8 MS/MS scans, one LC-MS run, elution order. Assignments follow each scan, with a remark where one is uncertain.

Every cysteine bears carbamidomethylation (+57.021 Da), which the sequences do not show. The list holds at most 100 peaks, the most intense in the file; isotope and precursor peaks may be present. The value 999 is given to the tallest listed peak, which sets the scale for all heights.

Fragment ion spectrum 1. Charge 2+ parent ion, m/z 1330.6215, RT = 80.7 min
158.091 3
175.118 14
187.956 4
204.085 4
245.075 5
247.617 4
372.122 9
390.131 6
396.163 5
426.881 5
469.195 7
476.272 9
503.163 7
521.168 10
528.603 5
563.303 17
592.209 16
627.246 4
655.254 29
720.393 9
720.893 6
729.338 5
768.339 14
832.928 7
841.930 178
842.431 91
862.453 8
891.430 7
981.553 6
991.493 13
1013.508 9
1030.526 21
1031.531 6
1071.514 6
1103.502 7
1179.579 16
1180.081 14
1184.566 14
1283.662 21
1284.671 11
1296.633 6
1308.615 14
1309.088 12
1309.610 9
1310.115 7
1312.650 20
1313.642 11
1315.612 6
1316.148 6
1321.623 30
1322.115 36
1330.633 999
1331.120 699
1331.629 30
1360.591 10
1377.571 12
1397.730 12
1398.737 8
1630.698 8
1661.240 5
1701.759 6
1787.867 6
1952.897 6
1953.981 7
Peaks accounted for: 175.118: y1; 1030.526: y11; 1283.662: y14; 720.393: y15^2; 841.930: y18^2; 1179.579: y25^2; 390.131: b3; 521.168: b4; 592.209: b5; 1377.571: b13; 1630.698: b16; 158.091: y1-17; 1013.508: y11-17; 832.928: y18-18^2; 372.122: b3-18; 503.163: b4-18; 1321.623: precursor-18^2; 720.893: y15^2 M+1; 842.431: y18^2 M+1; 1031.531: y11 M+1; 1180.081: y25^2 M+1; 1284.671: y14 M+1; 1322.115: precursor-18^2 M+1
Top candidate: [Acetyl]-MESMAVATDGGERPGVPAGSGLSASQR, 0.90
Mass error: -1.7 ppm
Matched intensity: 21%
Cleavages seen: 9 of 26
Organism: Homo sapiens
Order taken from the database: M1-E2, V6-D9, G10-E12, P14-V16, P17-Q26

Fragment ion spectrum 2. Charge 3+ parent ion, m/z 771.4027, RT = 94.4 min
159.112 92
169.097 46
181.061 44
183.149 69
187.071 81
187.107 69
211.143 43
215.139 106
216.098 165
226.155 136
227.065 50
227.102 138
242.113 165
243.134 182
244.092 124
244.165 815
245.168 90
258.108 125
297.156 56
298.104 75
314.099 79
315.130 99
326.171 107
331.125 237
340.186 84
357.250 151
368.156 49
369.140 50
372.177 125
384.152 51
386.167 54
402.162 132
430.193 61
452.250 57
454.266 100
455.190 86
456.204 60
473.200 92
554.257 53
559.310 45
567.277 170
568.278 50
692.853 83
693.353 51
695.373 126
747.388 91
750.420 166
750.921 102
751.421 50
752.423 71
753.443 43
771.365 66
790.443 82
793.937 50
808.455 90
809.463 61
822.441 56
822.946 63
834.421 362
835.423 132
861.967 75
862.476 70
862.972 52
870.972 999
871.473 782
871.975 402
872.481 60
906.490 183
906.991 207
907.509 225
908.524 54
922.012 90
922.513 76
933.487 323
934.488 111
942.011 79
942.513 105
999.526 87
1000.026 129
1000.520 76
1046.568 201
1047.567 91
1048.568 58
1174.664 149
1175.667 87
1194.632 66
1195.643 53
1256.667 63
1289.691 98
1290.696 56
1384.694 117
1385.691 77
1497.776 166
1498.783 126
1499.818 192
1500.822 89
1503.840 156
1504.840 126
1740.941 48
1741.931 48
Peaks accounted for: 244.165: y2; 357.250: y3; 559.310: y5; 747.388: y7; 834.421: y8; 933.487: y9; 1046.568: y10; 1174.664: y11; 1289.691: y12; 1499.818: y14; 750.420: y14^2; 793.937: y15^2; 822.441: y16^2; 1740.941: y17; 870.972: y17^2; 906.490: y18^2; 942.011: y19^2; 999.526: y20^2; 187.107: b2; 430.193: b4; 226.155: y2-18; 454.266: y4-18; 861.967: y17-18^2; 169.097: b2-18; 297.156: b3-18; 554.257: b6-18; 159.112: a2; 183.149: internal-PL-28; 187.071: internal-DA; 211.143: internal-PL; 216.098: internal-SQ; 242.113: internal-PGS; 244.092: internal-QD; 258.108: internal-DAA; 315.130: internal-QDA; 326.171: internal-PLD; 331.125: internal-SQD; 386.167: internal-QDAA; 402.162: internal-SQDA; 452.250: internal-PGSPL; 567.277: internal-PGSPLD; 245.168: y2 M+1; 568.278: internal-PGSPLD M+1; 750.921: y14^2 M+1; 751.421: y14^2 M+2; 822.946: y16^2 M+1; 835.423: y8 M+1; 862.476: y17-18^2 M+1; 862.972: y17-18^2 M+2; 871.473: y17^2 M+1; 871.975: y17^2 M+2; 872.481: y17^2 M+3; 906.991: y18^2 M+1; 934.488: y9 M+1; 942.513: y19^2 M+1; 1000.026: y20^2 M+1; 1000.520: y20^2 M+2; 1047.567: y10 M+1; 1048.568: y10 M+2; 1175.667: y11 M+1; 1290.696: y12 M+1; 1500.822: y14 M+1; 1741.931: y17 M+1
Top candidate: VSQDAAPGSPLDKLVSSTSDLPK, 0.99
Mass error: -1.9 ppm
Matched intensity: 74%
Cleavages seen: 17 of 22
Organism: Homo sapiens
Order taken from the database: V1-S2, P10-L11, S17-T18, S19-D20, P22-K23

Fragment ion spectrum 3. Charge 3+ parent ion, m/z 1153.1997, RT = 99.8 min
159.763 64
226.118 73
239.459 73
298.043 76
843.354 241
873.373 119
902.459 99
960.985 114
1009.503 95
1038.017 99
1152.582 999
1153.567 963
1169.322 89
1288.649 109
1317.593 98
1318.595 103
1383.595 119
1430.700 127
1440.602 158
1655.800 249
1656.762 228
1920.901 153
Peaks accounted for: 873.373: y7; 1317.593: y11; 1430.700: y12; 1655.800: y14; 1920.901: y17; 960.985: y17^2; 1009.503: y18^2; 1038.017: y19^2; 843.354: b8; 1383.595: b15; 1440.602: b16; 226.118: internal-QP; 1318.595: y11 M+1
Top candidate: DGRGEAEQPGGSGGQGPPPAPQLTETLGFYESDR, 0.60

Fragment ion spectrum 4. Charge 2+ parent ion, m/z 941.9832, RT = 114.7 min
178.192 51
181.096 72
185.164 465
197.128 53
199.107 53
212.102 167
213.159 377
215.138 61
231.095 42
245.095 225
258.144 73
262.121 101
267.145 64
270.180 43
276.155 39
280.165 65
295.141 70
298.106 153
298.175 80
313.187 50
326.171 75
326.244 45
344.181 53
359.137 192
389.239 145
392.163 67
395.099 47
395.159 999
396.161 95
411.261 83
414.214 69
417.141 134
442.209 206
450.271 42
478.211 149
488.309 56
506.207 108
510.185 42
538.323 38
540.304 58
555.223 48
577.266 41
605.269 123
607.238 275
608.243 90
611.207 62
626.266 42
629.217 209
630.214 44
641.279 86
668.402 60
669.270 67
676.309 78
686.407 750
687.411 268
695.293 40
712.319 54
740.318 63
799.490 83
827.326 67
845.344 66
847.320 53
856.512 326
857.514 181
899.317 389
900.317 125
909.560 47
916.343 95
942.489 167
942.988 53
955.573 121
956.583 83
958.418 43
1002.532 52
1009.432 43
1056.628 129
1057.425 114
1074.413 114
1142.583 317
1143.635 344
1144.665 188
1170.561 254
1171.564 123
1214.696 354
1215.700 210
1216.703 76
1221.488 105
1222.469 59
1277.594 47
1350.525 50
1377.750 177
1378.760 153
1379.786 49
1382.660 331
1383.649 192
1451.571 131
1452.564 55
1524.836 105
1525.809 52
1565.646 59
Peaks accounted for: 276.155: y2; 389.239: y3; 488.309: y4; 686.407: y6; 799.490: y7; 856.512: y8; 955.573: y9; 1056.628: y10; 1214.696: y12; 1377.750: y13; 1524.836: y14; 212.102: b3; 359.137: b4; 506.207: b5; 669.270: b6; 258.144: y2-18; 668.402: y6-18; 295.141: b4-64; 442.209: b5-64; 605.269: b6-64; 676.309: b7-64; 1009.432: b10-18; 478.211: a5; 270.180: internal-VGL; 280.165: internal-PTV-18; 298.175: internal-PTV; 392.163: internal-PM[Oxidation]F; 411.261: internal-LPTV; 540.304: internal-PTVLE; 555.223: internal-PM[Oxidation]FY; 626.266: internal-PM[Oxidation]FYA; 687.411: y6 M+1; 857.514: y8 M+1; 956.583: y9 M+1; 1215.700: y12 M+1; 1216.703: y12 M+2; 1378.760: y13 M+1
Top candidate: GGPM[Oxidation]FYASTVGLPTVLEK, 0.99
Mass error: -1.5 ppm
Matched intensity: 38%
Cleavages seen: 12 of 17
Organism: Homo sapiens
Order taken from the database: G1-P3, A7-S8, P13-T14, E17-K18

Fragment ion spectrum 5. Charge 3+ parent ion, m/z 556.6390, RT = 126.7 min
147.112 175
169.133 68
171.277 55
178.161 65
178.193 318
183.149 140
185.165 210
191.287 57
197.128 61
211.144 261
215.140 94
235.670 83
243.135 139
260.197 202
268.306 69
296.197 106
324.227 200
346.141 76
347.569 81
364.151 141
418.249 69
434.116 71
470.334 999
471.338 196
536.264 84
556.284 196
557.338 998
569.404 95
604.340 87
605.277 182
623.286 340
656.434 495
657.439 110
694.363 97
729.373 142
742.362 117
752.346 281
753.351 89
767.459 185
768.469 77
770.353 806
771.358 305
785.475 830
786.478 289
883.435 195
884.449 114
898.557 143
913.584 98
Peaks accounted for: 147.112: y1; 260.197: y2; 470.334: y4; 235.670: y4^2; 569.404: y5; 656.434: y6; 785.475: y7; 898.557: y8; 623.286: b5; 770.353: b6; 883.435: b7; 767.459: y7-18; 605.277: b5-18; 752.346: b6-18; 742.362: a6; 169.133: internal-VP-28; 183.149: internal-PL-28; 197.128: internal-VP; 211.144: internal-PL; 215.140: internal-IE-28; 243.135: internal-IE; 324.227: internal-PLL; 346.141: internal-FES-18; 364.151: internal-FES; 471.338: y4 M+1; 657.439: y6 M+1; 753.351: b6-18 M+1; 768.469: y7-18 M+1; 771.358: b6 M+1; 786.478: y7 M+1
Top candidate: KMFESFIESVPLLK, 0.99
Mass error: -3.1 ppm
Matched intensity: 72%
Cleavages seen: 8 of 13
Organism: Homo sapiens
Order taken from the database: K1-S5, P11-L12

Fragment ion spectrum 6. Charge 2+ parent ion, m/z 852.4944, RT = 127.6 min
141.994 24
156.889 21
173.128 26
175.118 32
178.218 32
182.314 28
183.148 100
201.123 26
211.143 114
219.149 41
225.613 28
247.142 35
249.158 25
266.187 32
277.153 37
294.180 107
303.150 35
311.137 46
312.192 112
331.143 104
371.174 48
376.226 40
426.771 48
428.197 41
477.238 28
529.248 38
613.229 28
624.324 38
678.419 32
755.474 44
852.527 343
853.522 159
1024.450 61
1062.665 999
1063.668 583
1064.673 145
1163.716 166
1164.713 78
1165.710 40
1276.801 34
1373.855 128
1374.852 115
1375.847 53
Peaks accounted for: 175.118: y1; 755.474: y7; 426.771: y8^2; 1062.665: y10; 1163.716: y11; 1276.801: y12; 1373.855: y13; 331.143: b3; 428.197: b4; 678.419: y13-18^2; 624.324: b6-18; 303.150: a3; 173.128: internal-SI-28; 183.148: internal-PL-28; 201.123: internal-SI; 211.143: internal-PL; 294.180: internal-PPV; 312.192: internal-PLT; 371.174: internal-CPL; 1063.668: y10 M+1; 1064.673: y10 M+2; 1164.713: y11 M+1; 1165.710: y11 M+2; 1374.852: y13 M+1; 1375.847: y13 M+2
Top candidate: IGCPLTPLPPVSIAIR, 0.90
Mass error: -3.6 ppm
Matched intensity: 76%
Cleavages seen: 7 of 15
Organism: Homo sapiens
Order taken from the database: I1-C3, P7-L8, P10-I15

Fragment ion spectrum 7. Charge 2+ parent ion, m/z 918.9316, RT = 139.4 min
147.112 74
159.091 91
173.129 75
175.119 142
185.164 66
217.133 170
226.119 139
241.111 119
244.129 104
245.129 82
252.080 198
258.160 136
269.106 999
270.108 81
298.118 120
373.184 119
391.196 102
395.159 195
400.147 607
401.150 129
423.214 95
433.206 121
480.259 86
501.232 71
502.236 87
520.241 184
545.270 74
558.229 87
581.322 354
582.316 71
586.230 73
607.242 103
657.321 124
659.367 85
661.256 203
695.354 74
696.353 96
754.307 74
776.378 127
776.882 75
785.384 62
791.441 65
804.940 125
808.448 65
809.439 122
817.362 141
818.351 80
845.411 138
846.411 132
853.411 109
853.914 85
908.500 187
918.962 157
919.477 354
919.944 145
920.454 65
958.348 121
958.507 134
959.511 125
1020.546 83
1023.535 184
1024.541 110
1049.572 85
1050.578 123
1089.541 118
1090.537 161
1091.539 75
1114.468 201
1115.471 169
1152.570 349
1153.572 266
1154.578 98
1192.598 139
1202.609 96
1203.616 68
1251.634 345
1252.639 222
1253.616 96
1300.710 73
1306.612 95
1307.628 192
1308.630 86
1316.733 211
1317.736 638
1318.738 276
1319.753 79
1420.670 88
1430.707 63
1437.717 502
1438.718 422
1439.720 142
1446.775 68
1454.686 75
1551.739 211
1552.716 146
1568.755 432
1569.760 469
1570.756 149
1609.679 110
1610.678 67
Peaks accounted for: 175.119: y1; 581.322: y4; 696.353: y5; 809.439: y6; 908.500: y7; 1023.535: y8; 1152.570: y9; 1251.634: y10; 1437.717: y11; 1568.755: y12; 853.411: y13^2; 269.106: b2; 400.147: b3; 586.230: b4; 1551.739: y12-17; 241.111: a2; 558.229: a4; 391.196: internal-DKF; 159.091: immonium W; 270.108: b2 M+1; 401.150: b3 M+1; 853.914: y13^2 M+1; 1024.541: y8 M+1; 1153.572: y9 M+1; 1154.578: y9 M+2; 1252.639: y10 M+1; 1438.718: y11 M+1; 1439.720: y11 M+2; 1569.760: y12 M+1; 1570.756: y12 M+2
Top candidate: MHMWVEDVLDKFMR, 0.99
Mass error: -1.9 ppm
Matched intensity: 45%
Cleavages seen: 11 of 13
Organism: Homo sapiens
Order taken from the database: K11-M13

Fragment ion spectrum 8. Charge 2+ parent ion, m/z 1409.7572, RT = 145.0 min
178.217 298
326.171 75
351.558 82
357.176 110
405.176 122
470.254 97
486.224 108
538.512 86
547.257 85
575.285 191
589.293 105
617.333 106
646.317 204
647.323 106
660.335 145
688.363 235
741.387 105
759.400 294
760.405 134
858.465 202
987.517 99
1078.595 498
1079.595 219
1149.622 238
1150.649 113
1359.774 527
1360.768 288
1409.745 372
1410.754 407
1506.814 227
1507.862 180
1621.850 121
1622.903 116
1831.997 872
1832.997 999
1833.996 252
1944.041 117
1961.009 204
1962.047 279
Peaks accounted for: 1078.595: y10; 1149.622: y11; 1359.774: y13; 1506.814: y14; 1621.850: y15; 1831.997: y17; 1961.009: y18; 617.333: b6; 688.363: b7; 759.400: b8; 858.465: b9; 987.517: b10; 1944.041: y18-17; 741.387: b8-18; 1409.745: precursor^2; 326.171: internal-VEP; 357.176: internal-DAAV; 405.176: internal-AFAD; 589.293: internal-PVYAAS; 760.405: b8 M+1; 1079.595: y10 M+1; 1360.768: y13 M+1; 1832.997: y17 M+1; 1833.996: y17 M+2
Top candidate: IVAFADAAVEPIDFPIAPVYAASMVLK, 0.90
Mass error: -1.0 ppm
Matched intensity: 72%
Cleavages seen: 10 of 26
Organism: Homo sapiens
Order taken from the database: I1-D6, P11-I12, P15-I16, P18-K27

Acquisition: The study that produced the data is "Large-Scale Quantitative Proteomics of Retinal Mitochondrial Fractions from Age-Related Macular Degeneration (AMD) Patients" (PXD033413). This one is from Homo sapiens. Sample conditions: material: retinal pigment epithelium, organelle-enriched fraction; clinical group: no AMD (Minnesota Grading System stage 1). Protease: trypsin. Measurements were performed with Orbitrap Fusion Lumos as the instrument.